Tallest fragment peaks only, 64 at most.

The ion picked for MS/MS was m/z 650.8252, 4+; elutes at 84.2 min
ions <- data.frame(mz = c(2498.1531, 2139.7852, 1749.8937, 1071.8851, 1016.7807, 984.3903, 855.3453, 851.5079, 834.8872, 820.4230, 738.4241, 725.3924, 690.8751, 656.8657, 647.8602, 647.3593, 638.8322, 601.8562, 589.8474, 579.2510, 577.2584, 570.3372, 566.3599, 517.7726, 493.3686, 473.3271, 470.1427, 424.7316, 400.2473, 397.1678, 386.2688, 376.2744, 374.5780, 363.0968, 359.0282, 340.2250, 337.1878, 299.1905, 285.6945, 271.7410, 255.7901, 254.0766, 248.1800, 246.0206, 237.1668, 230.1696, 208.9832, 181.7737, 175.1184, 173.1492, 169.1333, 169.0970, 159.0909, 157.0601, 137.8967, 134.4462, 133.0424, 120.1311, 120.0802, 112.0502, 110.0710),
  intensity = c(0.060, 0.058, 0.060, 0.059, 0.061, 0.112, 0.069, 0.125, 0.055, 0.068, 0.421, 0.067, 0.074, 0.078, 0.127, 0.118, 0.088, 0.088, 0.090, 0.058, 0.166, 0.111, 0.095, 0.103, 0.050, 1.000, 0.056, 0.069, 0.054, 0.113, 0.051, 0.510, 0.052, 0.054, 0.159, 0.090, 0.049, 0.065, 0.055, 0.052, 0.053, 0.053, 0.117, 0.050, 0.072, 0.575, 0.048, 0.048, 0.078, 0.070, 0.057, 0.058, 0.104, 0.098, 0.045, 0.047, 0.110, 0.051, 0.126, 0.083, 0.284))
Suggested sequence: (+229.16)-RPT(+79.97)LAWLEDSSSC(+57.02)SDIPK(+229.16)
Assignment confidence: 99%
Other contenders: -
Calculated mass: 2599.2759 Da
Precursor error: -1.6 ppm
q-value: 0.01
Organism: Homo sapiens
Neutral mass: 2599.272 Da
Stretches of unproven order: P2-A5, L7-E8, D9-I16
Annotation:
m/z 473.3271: y2
m/z 230.1696: tag ion
m/z 376.2744: y1
m/z 647.8602: b9-H3PO4++ 13C
m/z 647.3593: b9-H3PO4++
m/z 133.0424: immonium C(cam)
m/z 159.0909: immonium W
m/z 517.7726: b6++
m/z 566.3599: b3-H3PO4
m/z 340.2250: b4-H3PO4++
m/z 589.8474: b8-H3PO4++
m/z 638.8322: b8++
m/z 690.8751: b10-H3PO4++
m/z 237.1668: y2++
m/z 424.7316: b5++
m/z 363.0968: int(C(+57.02)SD)
m/z 386.2688: b1

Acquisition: Species: Homo sapiens. Proteolytic enzyme: trypsin. The mass spectrometer used for acquisition was Q Exactive.